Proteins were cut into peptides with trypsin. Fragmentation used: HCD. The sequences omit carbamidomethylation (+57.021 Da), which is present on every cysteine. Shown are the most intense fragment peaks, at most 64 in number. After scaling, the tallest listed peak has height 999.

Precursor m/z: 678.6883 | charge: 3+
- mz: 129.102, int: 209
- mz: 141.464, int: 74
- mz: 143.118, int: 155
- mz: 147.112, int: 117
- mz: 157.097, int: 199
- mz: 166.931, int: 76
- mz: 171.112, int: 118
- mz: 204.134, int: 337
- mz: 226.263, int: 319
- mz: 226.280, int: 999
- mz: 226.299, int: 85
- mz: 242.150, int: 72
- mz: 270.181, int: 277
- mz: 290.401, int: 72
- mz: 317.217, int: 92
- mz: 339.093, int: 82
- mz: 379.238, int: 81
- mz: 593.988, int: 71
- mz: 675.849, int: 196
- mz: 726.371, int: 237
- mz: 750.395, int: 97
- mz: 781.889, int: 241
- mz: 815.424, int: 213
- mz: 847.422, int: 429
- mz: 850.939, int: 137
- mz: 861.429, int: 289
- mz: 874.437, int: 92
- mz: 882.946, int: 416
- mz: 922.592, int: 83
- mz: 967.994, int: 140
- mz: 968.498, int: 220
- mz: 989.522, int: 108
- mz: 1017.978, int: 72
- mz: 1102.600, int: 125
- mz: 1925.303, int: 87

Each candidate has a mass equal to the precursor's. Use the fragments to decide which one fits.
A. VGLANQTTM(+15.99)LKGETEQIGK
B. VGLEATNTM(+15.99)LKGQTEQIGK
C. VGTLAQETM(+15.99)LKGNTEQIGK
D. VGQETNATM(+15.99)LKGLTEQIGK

Answer A: VGLANQTTM(+15.99)LKGETEQIGK. For the b and y ions, the match counts are 13 for A, 7 for B, 5 for C and 5 for D.

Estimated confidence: very high, 99%
Explained peaks:
- 847.42: y15²⁺
- 882.95: y16²⁺
- 204.13: y2
- 861.43: y8
- 270.18: b3
- 781.89: y14-NH3²⁺
- 726.37: y13²⁺
- 968.50: y18²⁺ M+1
- 815.42: y15-CH4SO²⁺
- 129.10: a2
- 157.10: b2
- 675.85: y12²⁺
- 143.12: int(GL-CO)
- 967.99: y18²⁺
- 850.94: y16-CH4SO²⁺
- 1102.60: y10
- 171.11: int(GL)
- 147.11: y1
- 989.52: y9
- 317.22: y3
- 242.15: int(QI)